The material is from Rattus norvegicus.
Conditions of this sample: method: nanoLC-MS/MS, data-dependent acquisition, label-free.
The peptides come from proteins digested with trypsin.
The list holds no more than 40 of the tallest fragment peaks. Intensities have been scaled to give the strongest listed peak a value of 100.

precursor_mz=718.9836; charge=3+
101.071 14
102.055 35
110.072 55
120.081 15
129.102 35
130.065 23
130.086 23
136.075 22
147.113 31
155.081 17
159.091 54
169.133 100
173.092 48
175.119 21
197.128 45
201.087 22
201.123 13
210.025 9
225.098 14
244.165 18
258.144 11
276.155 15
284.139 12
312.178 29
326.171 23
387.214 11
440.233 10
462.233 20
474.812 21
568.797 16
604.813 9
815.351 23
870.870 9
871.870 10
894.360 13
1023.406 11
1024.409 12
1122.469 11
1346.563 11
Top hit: AEPVEPWSHVEGMEDWEK, 99%
PTMs: none; Mass error: -3.5 ppm; Cleavages seen: 9 of 17; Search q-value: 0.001; Taxon: Rattus norvegicus; Neutral mass: 2153.929 Da; Residues the ladder does not order: A1-E2, P3-E5, P6-W7, S8-H9, G12-D15
What each peak is:
| m/z | ion |
|---|---|
| 147.11 | y1 |
| 276.16 | y2 |
| 462.23 | y3 |
| 894.36 | y7 |
| 1023.41 | y8 |
| 1122.47 | y9 |
| 1346.56 | y11 |
| 815.35 | y13 2+ |
| 201.09 | b2 |
| 129.10 | y1-H2O |
| 130.09 | y1-NH3 |
| 258.14 | y2-H2O |
| 870.87 | y14-H2O 2+ |
| 173.09 | a2 |
| 169.13 | internal PV-CO |
| 197.13 | internal PV |
| 225.10 | internal SH |
| 284.14 | internal PW |
| 326.17 | internal EPV |
| 102.06 | E immonium |
| 110.07 | H immonium |
| 159.09 | W immonium |
| 1024.41 | y8 isotope |